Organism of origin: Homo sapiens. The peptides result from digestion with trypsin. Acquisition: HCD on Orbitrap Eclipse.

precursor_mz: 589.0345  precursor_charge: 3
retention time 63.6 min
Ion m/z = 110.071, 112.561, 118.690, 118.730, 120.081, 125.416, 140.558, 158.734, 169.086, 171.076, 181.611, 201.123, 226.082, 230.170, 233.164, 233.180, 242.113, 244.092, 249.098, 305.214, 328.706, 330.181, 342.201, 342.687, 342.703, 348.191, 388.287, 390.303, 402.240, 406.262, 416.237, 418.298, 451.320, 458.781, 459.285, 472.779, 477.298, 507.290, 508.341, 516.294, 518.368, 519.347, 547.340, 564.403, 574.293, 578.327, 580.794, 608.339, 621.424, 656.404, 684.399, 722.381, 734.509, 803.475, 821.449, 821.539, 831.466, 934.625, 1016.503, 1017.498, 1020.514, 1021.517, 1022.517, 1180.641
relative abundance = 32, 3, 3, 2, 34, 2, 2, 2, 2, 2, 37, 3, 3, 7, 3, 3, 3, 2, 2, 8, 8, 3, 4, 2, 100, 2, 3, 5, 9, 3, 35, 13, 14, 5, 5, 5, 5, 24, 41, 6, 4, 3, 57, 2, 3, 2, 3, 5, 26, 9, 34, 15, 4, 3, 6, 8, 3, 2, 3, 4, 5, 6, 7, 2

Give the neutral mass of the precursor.
1764.082 Da, from (m/z − 1.00728) × 3.

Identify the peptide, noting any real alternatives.
(+304.21)-IEHFISILGK(+304.21) (prob. 99%)

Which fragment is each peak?
immonium H (110.07) | immonium F (120.08) | int(IS) (201.12) | cleaved tag (305.21) | int(FIS-H2O) (330.18) | b3(2+) (342.70) | int(FIS) (348.19) | a1 (390.30) | b4(2+) (416.24) | b1 (418.30) | y1 (451.32) | b5(2+) (472.78) | b6-H2O(2+) (507.29) | y2 (508.34) | b6(2+) (516.29) | a2 (519.35) | b2 (547.34) | y3 (621.42) | a3 (656.40) | b3 (684.40) | y4 (734.51) | a4 (803.48) | y5 (821.54) | b4 (831.47) | y6 (934.63)

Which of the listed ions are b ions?
b1, b2, b3, b4, b5 and b6.

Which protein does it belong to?
Volume-regulated anion channel subunit LRRC8C (LRRC8C, Q8TDW0), residues 155 to 164; the same sequence is also encoded elsewhere (other genes: 1).

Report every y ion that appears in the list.
y1, y2, y3, y4, y5 and y6.

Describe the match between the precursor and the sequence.
That is an error of +1.2 ppm, since the calculated m/z is 589.0338.